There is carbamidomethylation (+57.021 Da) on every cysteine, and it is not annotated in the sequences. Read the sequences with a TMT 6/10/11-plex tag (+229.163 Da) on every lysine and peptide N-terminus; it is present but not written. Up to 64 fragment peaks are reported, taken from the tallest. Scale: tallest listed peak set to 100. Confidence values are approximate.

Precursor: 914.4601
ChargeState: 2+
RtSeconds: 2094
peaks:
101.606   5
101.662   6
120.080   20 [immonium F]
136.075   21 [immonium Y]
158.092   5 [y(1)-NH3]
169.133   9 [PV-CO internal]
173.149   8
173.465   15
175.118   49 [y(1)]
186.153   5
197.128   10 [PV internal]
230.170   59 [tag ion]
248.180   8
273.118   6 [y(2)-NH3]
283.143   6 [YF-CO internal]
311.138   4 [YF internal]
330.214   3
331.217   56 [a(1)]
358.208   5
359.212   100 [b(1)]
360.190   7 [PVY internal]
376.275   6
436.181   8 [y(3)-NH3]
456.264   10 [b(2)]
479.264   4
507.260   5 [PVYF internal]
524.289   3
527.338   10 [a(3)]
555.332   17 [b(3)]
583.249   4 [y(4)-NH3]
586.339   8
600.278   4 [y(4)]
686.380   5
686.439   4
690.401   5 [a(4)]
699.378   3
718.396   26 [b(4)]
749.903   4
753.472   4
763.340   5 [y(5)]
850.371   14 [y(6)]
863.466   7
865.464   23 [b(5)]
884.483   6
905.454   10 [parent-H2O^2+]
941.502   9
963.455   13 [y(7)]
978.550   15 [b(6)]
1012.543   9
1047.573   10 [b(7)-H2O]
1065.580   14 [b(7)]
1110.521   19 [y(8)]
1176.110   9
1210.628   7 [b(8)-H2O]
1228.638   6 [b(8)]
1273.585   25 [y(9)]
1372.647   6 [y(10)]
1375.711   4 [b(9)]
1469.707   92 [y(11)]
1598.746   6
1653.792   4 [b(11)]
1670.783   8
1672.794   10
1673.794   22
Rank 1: EPVYFLSYFYDR
Assignment confidence: 99%
Not ruled out: n/a
Modified residues: only the fixed ones
Formula: C87[13C]4H123N16[15N]O23
Monoisotopic mass: 1826.9082 Da
Precursor mass error: -1.4 ppm
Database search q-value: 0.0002
From protein: guanosine-diphosphatase (CTHT_0066010, G0SGE3)

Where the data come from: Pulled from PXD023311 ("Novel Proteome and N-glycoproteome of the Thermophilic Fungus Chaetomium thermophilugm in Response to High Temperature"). Sample organism: Thermochaetoides thermophila. enzyme=trypsin. The spectra come from Q Exactive Plus, and fragmentation was by HCD.